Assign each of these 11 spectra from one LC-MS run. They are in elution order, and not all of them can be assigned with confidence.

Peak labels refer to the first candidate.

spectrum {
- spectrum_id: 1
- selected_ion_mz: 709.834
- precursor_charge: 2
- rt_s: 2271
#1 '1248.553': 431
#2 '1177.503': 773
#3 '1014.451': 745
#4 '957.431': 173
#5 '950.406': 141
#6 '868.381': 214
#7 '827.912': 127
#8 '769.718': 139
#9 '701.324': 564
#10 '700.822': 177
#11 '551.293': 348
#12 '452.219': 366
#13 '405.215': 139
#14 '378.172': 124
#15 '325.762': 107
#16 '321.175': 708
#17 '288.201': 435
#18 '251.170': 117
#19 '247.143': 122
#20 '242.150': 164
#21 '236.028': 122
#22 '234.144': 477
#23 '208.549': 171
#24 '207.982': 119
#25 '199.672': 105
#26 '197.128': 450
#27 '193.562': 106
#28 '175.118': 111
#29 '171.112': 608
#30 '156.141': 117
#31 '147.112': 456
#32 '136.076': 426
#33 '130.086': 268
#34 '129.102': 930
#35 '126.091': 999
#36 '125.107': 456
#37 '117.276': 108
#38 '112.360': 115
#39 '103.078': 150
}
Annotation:
147.11: y1
234.14: y2
321.18: y3
452.22: y4
957.43: y9
1014.45: y10
1177.50: y11
1248.55: y12
171.11: b1
242.15: b2
405.22: b3
868.38: b8
129.10: y1-H2O
130.09: y1-NH3
700.82: prec-H2O++
701.32: prec-NH3++
136.08: immonium Y
First choice: (ac)-KAYGGAYDVMSSK (prob. 90%)
Matched intensity: 61% | Species: Homo sapiens | Measured neutral mass: 1417.653 Da | Residues whose order the peaks leave open: G5-D8

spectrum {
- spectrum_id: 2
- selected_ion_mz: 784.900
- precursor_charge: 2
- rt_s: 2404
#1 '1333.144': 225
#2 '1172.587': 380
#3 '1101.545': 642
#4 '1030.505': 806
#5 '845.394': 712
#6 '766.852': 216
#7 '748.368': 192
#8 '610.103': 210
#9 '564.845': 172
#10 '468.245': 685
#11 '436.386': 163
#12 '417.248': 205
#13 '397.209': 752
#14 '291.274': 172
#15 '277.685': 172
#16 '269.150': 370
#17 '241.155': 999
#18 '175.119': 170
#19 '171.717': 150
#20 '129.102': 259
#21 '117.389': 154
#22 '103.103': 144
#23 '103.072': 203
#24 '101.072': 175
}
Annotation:
175.12: y1
417.25: y3
845.39: y7
1030.51: y9
1101.55: y10
1172.59: y11
269.15: b2
397.21: b3
468.25: b4
241.16: a2
101.07: immonium Q
First choice: (+26)-ELQAAGKSPEDLER (prob. 90%)
Matched intensity: 71% | Species: Homo sapiens | Measured neutral mass: 1567.785 Da | Residues whose order the peaks leave open: E1-L2, G6-K7, S8-D11, L12-E13

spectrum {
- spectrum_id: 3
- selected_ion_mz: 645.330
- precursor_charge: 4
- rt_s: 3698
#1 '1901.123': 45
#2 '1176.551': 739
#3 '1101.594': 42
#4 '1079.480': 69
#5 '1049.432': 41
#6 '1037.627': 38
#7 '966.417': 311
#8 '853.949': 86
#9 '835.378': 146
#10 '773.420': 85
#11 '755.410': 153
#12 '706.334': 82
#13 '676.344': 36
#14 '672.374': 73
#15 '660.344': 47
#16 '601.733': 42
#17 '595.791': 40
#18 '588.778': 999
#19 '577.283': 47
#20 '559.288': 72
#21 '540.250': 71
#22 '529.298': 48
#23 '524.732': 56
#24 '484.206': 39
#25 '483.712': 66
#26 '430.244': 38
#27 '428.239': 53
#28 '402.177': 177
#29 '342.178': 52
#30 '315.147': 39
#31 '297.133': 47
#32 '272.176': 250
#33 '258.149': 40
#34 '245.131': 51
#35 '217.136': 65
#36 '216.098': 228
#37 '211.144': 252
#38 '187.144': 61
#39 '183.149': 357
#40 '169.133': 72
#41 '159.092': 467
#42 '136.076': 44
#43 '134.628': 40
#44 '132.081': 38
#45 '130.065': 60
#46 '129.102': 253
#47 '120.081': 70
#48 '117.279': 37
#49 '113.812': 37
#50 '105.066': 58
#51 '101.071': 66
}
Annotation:
577.28: y4
706.33: y5
835.38: y6
966.42: y7
483.71: y7++
1079.48: y8
540.25: y8++
1176.55: y9
588.78: y9++
245.13: b2
430.24: b4
559.29: b5
672.37: b6
773.42: b7
1101.59: b10
129.10: y1-H2O
755.41: b7-H2O
217.14: a2
183.15: int. IP-CO
211.14: int. IP
216.10: int. SQ
315.15: int. QW
402.18: int. SQW
101.07: immonium Q
159.09: immonium W
First choice: LMKGEITLSQWIPLMEENC(cam)RK via the M+2 peak (prob. 98%)
Matched intensity: 77% | Species: Homo sapiens | Measured neutral mass: 2577.291 Da (M+2 peak) | Residues whose order the peaks leave open: L1-M2, K3-G4, L8-Q10, W11-I12, N18-K21

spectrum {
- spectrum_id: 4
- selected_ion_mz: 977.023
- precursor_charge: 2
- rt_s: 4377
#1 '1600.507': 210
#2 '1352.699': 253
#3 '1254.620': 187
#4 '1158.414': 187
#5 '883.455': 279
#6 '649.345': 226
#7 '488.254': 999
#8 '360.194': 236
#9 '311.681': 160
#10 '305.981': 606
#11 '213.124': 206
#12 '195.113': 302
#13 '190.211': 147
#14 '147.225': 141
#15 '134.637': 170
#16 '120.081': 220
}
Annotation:
649.35: y6
883.46: y8
1352.70: y12
213.12: b2
360.19: b3
488.25: b5
195.11: b2-H2O
120.08: immonium F
First choice: (ac)-LGFAGLVQEISFGTTKDK (prob. 40%)
Measured neutral mass: 1952.031 Da

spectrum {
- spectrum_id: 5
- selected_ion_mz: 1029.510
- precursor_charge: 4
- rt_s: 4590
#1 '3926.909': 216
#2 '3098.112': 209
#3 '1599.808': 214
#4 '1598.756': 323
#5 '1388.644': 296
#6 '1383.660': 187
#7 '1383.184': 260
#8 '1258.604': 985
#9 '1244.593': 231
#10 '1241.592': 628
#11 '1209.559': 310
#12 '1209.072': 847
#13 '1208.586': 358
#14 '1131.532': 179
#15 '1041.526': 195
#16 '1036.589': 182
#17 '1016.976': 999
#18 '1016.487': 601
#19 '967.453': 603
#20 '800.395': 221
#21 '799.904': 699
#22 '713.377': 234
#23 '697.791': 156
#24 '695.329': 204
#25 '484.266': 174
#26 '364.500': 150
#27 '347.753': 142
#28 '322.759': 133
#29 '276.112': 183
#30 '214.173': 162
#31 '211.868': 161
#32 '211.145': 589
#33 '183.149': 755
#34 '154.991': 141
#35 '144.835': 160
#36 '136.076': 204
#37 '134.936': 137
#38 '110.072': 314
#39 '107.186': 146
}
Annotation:
713.38: y6
1241.59: y11
1388.64: y12
799.90: y14++
1041.53: y19++
967.45: b18++
1016.98: b19++
1209.07: b23++
1258.60: b24++
183.15: int. PI-CO
211.15: int. PI
110.07: immonium H
136.08: immonium Y
First choice: AFITHGGMN(deam)GIYEAIYHGVPMVGVPIFGDQLDNIAHMK via the M+1 peak (prob. 60%)
Measured neutral mass: 4114.011 Da (M+1 peak)

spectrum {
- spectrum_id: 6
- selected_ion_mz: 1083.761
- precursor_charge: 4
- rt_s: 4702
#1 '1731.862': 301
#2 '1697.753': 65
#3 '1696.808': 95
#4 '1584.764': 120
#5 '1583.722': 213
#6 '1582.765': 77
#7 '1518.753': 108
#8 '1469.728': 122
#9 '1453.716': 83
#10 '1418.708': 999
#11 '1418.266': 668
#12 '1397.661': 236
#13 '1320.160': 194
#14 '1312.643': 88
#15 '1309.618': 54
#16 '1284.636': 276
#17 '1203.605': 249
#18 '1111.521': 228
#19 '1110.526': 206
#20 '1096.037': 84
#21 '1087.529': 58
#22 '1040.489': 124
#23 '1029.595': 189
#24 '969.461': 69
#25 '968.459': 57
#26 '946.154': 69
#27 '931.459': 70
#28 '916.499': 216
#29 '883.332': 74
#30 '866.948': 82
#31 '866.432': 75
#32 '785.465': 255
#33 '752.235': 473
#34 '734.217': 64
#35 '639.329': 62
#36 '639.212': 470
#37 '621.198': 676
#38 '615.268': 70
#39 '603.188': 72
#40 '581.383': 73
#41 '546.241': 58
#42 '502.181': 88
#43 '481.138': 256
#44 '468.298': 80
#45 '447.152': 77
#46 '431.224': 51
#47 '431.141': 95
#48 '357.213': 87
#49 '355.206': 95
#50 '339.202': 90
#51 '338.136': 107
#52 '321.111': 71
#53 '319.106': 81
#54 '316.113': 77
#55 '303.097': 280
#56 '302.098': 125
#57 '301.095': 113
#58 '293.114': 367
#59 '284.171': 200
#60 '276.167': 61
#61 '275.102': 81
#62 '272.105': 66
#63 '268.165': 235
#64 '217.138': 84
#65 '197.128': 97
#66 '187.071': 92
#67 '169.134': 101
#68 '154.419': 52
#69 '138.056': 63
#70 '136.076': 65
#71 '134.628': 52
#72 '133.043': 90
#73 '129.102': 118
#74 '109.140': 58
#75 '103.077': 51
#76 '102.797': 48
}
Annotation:
284.17: y2
355.21: y3
468.30: y4
581.38: y5
785.47: y7
916.50: y8
1029.60: y9
1731.86: y16
866.43: y16++
1096.04: y20++
1284.64: y23++
1320.16: y24++
1453.72: y27++
1582.77: y29++
321.11: b2
481.14: b3
639.21: b5
883.33: b7
129.10: y1-H2O
1087.53: y20-NH3++
303.10: b2-H2O
621.20: b5-H2O
752.24: b6-H2O
293.11: a2
169.13: int. PV-CO
187.07: int. GE
197.13: int. PV
268.17: int. APV
301.10: int. C(cam)GT-H2O
302.10: int. DGE
316.11: int. GEE
319.11: int. C(cam)GT
339.20: int. APVA
431.14: int. DGEE
133.04: immonium C(cam)
136.08: immonium Y
First choice: (ac)-DYC(cam)GTMIIDGEEAPVAYTLDDTKPEGNYAAIMGFILAHK (prob. 40%)
Measured neutral mass: 4331.015 Da

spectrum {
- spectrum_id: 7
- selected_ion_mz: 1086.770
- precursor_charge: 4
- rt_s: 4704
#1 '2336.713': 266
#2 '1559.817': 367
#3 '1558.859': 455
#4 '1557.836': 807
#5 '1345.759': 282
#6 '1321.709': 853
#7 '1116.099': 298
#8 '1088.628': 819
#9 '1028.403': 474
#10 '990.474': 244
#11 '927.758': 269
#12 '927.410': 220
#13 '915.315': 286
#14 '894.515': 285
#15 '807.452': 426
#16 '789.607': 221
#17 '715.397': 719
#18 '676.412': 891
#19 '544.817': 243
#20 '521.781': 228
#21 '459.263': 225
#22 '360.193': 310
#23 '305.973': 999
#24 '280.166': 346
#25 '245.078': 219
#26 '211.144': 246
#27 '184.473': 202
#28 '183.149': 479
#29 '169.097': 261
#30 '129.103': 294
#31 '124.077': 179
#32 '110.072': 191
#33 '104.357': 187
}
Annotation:
676.41: y6
807.45: y7
1088.63: y10
544.82: y10++
1345.76: y13
1557.84: y15
1116.10: y21++
915.32: b7
1028.40: b8
First choice: KDYC(cam)GC(cam)MIIEDEDAPISITLDDTKPDGSLPAIMGFILAR via the M+3 peak (prob. 60%)
Measured neutral mass: 4343.051 Da (M+3 peak)

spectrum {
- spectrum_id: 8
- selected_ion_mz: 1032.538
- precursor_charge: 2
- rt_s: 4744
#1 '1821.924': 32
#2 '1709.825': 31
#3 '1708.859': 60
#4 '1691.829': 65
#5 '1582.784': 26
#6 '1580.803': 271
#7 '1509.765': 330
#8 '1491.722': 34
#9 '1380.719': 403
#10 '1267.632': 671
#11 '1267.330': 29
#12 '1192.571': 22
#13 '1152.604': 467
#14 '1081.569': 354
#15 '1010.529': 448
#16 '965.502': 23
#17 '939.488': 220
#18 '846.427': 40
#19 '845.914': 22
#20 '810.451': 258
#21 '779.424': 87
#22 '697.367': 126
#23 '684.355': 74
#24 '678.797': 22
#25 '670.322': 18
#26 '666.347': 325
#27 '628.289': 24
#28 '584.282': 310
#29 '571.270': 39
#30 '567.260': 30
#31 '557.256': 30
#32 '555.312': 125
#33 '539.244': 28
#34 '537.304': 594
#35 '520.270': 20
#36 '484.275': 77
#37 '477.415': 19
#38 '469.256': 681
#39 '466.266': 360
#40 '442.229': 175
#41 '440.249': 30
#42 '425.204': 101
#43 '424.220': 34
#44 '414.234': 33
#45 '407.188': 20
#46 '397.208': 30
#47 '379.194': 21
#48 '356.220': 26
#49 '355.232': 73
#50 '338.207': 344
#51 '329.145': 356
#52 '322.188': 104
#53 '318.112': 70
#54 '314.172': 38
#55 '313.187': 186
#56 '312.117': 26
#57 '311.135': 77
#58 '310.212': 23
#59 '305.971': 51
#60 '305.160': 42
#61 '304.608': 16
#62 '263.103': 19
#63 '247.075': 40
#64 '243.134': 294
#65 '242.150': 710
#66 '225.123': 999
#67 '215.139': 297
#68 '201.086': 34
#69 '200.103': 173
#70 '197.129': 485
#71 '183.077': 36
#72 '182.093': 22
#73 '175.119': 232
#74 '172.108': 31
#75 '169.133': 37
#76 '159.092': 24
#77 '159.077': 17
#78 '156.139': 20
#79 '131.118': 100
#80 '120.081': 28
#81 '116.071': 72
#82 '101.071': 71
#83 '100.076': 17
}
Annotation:
175.12: y1
322.19: y2
469.26: y3
584.28: y4
697.37: y5
810.45: y6
939.49: y7
1010.53: y8
1081.57: y9
1152.60: y10
1267.63: y11
1380.72: y12
1509.77: y13
1580.80: y14
1708.86: y15
1821.92: y16
243.13: b2
356.22: b3
484.28: b4
555.31: b5
684.36: b6
305.16: y2-NH3
567.26: y4-NH3
1691.83: y15-NH3
225.12: b2-H2O
338.21: b3-H2O
466.27: b4-H2O
537.30: b5-H2O
666.35: b6-H2O
779.42: b7-H2O
965.50: b9-H2O
116.07: a1
215.14: a2
172.11: int. QA-CO
183.08: int. AE-H2O
200.10: int. QA
201.09: int. AE
242.15: int. IQ
263.10: int. DF
311.14: int. QAE-H2O
313.19: int. IQA
314.17: int. AEI
329.15: int. QAE
442.23: int. IQAE
101.07: immonium Q
120.08: immonium F
First choice: (ac)-TVIQAEIDAAAELIDFFR (prob. 50%)
Measured neutral mass: 2063.061 Da

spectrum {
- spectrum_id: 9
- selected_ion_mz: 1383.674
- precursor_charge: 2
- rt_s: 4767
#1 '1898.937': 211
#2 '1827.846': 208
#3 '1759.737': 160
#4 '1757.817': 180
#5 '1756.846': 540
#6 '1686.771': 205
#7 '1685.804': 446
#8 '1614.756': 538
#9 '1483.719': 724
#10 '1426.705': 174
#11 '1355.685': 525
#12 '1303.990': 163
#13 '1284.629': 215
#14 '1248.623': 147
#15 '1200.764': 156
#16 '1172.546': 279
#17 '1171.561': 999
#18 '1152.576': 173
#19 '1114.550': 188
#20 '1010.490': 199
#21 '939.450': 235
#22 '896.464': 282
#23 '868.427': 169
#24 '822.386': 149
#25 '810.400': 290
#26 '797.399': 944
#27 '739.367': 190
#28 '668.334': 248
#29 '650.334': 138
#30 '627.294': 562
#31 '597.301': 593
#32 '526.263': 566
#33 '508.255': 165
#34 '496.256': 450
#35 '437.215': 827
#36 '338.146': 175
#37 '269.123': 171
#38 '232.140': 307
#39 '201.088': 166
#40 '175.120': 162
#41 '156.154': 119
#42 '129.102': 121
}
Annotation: -
First choice: unidentified
Measured neutral mass: 2765.333 Da

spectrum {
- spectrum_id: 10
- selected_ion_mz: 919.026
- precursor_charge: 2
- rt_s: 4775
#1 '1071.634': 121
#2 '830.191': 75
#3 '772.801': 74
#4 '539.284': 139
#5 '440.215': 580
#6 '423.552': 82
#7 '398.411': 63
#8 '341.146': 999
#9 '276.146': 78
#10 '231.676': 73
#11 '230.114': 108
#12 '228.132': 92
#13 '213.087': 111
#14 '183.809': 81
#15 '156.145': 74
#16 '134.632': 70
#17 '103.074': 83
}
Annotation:
1071.63: y10
213.09: b2
341.15: b3
440.22: b4
539.28: b5
228.13: int. QV
First choice: (+26)-DAQVVQVVLDGLSNILK (prob. 40%)
Measured neutral mass: 1836.037 Da

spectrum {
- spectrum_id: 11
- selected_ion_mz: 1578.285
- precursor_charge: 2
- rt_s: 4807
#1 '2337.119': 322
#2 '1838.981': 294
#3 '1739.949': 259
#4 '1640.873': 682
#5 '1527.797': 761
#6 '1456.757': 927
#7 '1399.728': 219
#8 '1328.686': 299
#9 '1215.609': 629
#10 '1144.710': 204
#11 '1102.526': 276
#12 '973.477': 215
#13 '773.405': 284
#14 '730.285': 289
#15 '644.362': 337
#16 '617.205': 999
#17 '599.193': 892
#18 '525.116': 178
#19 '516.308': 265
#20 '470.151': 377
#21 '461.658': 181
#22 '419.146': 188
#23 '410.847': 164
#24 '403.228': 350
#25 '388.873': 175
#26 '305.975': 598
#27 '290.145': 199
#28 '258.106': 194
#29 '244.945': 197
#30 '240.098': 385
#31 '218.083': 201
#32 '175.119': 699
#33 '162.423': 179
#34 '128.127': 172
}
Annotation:
175.12: y1
290.15: y2
403.23: y3
516.31: y4
644.36: y5
773.41: y6
973.48: y8
1102.53: y9
1215.61: y10
1328.69: y11
1399.73: y12
1456.76: y13
1527.80: y14
1640.87: y15
1739.95: y16
1838.98: y17
258.11: b2
617.21: b5
730.29: b6
240.10: b2-H2O
470.15: b4-H2O
599.19: b5-H2O
First choice: (ac)-SQDDEIGDGTTGVVVLAGALLEEAEQLLDR (prob. 85%)
Matched intensity: 78% | Species: Homo sapiens | Measured neutral mass: 3154.555 Da | Residues whose order the peaks leave open: S1-Q2, D3-E5, G7-V13, E23-A24

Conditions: Origin (species): Homo sapiens. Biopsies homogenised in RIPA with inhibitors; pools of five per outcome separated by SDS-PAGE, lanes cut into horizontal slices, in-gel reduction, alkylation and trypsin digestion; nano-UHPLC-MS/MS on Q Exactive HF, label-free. Recorded for this sample: run type: fraction series; material: kidney cortex biopsy, pooled; fraction: gel slice 12. Peptides were generated by digestion with trypsin. MS/MS acquired on Q Exactive HF.